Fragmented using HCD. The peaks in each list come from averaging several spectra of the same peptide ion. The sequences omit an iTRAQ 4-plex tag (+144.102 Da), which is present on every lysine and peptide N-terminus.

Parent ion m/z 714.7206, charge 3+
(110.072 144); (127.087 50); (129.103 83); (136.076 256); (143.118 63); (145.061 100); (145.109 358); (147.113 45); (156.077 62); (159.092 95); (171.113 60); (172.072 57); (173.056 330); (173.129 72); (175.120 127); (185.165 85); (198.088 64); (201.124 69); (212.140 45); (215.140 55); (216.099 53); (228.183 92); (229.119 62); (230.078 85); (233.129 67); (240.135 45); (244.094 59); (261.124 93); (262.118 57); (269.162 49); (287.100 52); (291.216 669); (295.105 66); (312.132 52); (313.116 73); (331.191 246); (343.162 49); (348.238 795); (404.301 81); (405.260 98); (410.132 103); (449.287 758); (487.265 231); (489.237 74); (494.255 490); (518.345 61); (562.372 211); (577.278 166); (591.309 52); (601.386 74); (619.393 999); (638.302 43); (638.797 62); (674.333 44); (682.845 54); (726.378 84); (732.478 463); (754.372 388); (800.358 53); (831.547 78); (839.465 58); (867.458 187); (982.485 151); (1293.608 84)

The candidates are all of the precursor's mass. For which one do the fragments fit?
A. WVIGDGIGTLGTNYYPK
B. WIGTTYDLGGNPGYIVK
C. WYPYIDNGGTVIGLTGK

The answer is C. b and y ion matches: 2 for A, 2 for B and 13 for C.

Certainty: almost certain, 99%
Fragment matches: imm Y at 136.076, internal-IG-CO at 143.118, intact tag at 145.109, imm W at 159.092, internal-IG at 171.113, internal-NG at 172.072, internal-TV-CO at 173.129, internal-GGT-H2O at 198.088, internal-TV at 201.124, internal-LT at 215.140, internal-GGT at 216.099, internal-ID at 229.119, internal-DN at 230.078, internal-YP-CO at 233.129, internal-YP at 261.124, internal-DNG at 287.100, y1 at 291.216, b1 at 331.191, internal-IDN at 343.162, y2 at 348.238, y3 at 449.287, internal-PYID at 489.237, b2 at 494.255, y4 at 562.372, b3 at 591.309, y5-H2O at 601.386, y5 at 619.393, a4 at 726.378, y6 at 732.478, b4 at 754.372, y7 at 831.547, a5 at 839.465, b5 at 867.458, b6 at 982.485, b10-H2O at 1293.608